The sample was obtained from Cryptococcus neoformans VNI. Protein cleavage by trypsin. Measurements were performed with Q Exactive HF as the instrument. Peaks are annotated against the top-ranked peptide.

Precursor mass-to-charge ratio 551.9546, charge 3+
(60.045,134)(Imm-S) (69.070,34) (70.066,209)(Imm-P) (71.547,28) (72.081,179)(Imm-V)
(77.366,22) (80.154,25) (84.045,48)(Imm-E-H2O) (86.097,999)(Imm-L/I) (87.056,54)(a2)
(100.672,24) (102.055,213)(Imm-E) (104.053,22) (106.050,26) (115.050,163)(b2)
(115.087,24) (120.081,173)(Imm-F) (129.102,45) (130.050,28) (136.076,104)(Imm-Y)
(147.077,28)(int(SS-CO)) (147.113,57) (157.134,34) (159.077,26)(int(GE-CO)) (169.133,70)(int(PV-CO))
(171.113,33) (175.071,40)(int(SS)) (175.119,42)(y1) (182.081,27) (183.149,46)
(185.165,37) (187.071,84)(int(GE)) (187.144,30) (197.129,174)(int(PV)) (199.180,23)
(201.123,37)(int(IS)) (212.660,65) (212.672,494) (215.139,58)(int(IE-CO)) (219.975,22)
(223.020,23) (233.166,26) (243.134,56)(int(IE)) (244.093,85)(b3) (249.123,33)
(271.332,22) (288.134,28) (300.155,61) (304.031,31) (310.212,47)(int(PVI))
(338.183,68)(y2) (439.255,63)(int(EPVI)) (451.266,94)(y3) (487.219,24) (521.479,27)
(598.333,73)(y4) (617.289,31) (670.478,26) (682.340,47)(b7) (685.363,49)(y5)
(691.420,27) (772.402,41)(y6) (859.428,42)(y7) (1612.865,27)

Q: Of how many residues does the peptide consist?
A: The peptide is 15 residues long.

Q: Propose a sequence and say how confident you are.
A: GGEPVIEISSSFLYR
Match probability: 0.99
Other candidates: none close